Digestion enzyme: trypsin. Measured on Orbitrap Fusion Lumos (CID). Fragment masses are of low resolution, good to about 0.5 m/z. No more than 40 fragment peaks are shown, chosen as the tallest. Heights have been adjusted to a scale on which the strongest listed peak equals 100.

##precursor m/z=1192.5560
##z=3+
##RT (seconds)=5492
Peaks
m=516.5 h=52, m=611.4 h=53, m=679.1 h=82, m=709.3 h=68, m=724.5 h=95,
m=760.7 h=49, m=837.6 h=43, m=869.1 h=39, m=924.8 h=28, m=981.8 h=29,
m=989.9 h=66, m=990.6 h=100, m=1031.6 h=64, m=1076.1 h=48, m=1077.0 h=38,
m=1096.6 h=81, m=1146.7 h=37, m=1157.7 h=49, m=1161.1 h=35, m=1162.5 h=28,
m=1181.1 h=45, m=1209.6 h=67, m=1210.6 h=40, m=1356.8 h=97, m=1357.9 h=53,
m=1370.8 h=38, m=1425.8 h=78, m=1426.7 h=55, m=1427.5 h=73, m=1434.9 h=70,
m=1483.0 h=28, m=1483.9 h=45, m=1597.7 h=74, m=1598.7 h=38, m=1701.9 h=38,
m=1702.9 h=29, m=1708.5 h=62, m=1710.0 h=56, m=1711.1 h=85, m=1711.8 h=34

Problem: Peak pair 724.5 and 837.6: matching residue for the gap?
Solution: The observed gap, 113.1, agrees with the residue mass of leucine or isoleucine (L/I), 113.1.

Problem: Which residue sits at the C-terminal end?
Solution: The residue is lysine (K).

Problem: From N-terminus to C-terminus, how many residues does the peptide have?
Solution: Residues: 26.

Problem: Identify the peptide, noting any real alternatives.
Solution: (tmtpro)-C(cam)EDC(cam)GGLLSEGDNQGC(cam)YPLDGHILC(cam)K(tmtpro)
Certainty: secure
Could also be: none

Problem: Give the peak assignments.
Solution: y6++ at 516.5, y2 at 611.4, y9++ at 679.1, b3 at 709.3, y3 at 724.5, y10++ or y17+++ at 760.7, y4 at 837.6, y12++ at 869.1, y13-NH3++ at 924.8, y14-NH3++ at 981.8, y14++ at 989.9, y6 at 1031.6, y16++ at 1076.1, b7 at 1096.6, y7 at 1146.7, b8 at 1209.6, b8 iso1 at 1210.6, y9 at 1356.8, y9 iso1 at 1357.9, b10 at 1425.8, b24++ or y24-H2O++ at 1483.0, b12 at 1597.7, b12 iso1 at 1598.7, b13 at 1711.8